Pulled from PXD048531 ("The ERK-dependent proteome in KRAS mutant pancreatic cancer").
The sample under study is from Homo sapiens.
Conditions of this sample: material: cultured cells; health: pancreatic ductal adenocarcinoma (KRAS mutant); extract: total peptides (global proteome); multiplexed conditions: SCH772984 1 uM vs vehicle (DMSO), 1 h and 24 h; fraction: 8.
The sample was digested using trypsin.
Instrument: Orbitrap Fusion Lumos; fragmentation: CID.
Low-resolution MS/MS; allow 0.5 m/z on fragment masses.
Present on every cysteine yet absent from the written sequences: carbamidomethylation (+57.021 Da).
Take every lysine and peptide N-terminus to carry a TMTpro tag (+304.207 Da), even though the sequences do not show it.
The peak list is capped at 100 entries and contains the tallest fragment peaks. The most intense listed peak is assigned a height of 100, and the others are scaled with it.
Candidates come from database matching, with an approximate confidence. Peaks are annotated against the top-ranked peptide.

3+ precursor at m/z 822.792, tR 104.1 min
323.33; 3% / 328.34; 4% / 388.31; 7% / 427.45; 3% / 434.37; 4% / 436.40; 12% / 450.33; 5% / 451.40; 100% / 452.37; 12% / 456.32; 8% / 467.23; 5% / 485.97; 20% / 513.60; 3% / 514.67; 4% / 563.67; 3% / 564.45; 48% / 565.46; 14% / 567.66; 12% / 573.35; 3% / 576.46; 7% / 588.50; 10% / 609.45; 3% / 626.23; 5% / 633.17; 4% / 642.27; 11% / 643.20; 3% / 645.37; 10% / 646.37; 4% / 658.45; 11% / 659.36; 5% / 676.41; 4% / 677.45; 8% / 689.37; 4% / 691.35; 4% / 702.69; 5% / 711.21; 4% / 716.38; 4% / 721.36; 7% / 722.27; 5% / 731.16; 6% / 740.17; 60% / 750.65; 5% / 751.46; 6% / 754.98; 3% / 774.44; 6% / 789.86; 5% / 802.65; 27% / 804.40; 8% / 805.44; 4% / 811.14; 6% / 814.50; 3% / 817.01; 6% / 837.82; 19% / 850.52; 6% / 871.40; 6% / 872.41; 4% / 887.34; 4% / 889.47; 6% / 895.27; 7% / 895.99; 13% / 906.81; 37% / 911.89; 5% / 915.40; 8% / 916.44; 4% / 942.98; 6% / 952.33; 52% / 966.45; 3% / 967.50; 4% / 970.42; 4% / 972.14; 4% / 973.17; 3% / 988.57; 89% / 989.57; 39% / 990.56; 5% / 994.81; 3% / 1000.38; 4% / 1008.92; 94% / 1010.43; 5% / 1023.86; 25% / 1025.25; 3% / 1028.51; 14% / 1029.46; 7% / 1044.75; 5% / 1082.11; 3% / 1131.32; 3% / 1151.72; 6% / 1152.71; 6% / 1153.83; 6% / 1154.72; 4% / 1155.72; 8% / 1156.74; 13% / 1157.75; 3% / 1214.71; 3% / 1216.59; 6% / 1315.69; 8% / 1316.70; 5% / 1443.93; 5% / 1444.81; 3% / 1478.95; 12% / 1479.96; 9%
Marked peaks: y1+ +K at 451.40, y2+ +L at 564.45, y4+ +CL at 837.82, y6+ +GE at 1023.86, y7+ +Q at 1151.72, y8++ +V at 626.23, y10+ +PM at 1478.95, y10++ at 740.17, b1+ +E at 434.37, b3+ +GP at 588.50, b4+ +T at 689.37, b5+ +L at 802.65, b10++ at 658.45, b11+ +Q at 1443.93, b15++ at 952.33, b16++ +L at 1008.92, b7+ or y15++ at 988.57, y1+ iso1 at 452.37, y2+ iso1 at 565.46, y7+ iso1 at 1152.71, b11+ iso1 at 1444.81, y10+ iso1 at 1479.96
ID: EGPTLSVPMVQGECLLK 99%
PTMs: only the fixed ones; Monoisotopic mass: 2465.3519 Da; Explained intensity: 55%; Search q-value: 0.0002; Source protein: Zinc phosphodiesterase ELAC protein 2 (ELAC2, Q9BQ52); Protein's organism: Homo sapiens; Precursor neutral mass: 2465.354 Da